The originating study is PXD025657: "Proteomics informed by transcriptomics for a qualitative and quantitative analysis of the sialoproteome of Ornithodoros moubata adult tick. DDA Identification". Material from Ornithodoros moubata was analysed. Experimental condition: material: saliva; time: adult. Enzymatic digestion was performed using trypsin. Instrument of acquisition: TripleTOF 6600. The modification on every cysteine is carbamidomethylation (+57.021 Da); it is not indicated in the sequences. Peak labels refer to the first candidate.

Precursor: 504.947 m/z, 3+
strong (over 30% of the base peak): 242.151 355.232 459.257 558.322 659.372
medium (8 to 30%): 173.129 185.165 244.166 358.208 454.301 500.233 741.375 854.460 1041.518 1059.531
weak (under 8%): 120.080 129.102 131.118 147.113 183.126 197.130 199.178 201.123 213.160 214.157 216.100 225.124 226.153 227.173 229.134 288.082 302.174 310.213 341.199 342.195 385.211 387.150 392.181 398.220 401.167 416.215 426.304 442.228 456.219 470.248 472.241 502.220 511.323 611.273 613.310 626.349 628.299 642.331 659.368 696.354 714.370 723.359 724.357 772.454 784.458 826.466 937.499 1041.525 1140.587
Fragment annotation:
* 147.113 = y1 +K
* 244.166 = y2 +P
* 358.208 = y3 +N
* 459.257 = y4 +T
* 558.322 = y5 +V
* 659.372 = y6 +T
* 772.454 = y7 +L
* 1059.531 = y10 +GDD
* 242.151 = b2 +IQ
* 355.232 = b3 +I
* 454.301 = b4 +V
* 511.323 = b5 +G
* 626.349 = b6 +D
* 741.375 = b7 +D
* 854.460 = b8 +L
* 129.102 = y1-H2O
* 226.153 = y2-H2O
* 442.228 = y4-NH3
* 1041.518 = y10-H2O
* 1140.587 = y11-H2O
* 225.124 = b2-NH3
* 723.359 = b7-H2O
* 724.357 = b7-NH3
* 937.499 = b9-H2O
* 214.157 = a2
* 426.304 = a4
* 826.466 = a8
* 173.129 = int. TV-CO
* 185.165 = int. IV-CO
* 201.123 = int. TV
* 213.160 = int. IV
* 216.100 = int. TN
* 288.082 = int. GDD
* 387.150 = int. VGDD
* 401.167 = int. GDDL
* 416.215 = int. TVTN
Leading candidate: IQIVGDDLTVTNPK - 99%
Modified residues: none; Calculated monoisotopic mass: 1511.8195 Da; Bond coverage: 12 of 13; Precursor neutral mass: 1511.819 Da; Stretches of unproven order: I1-Q2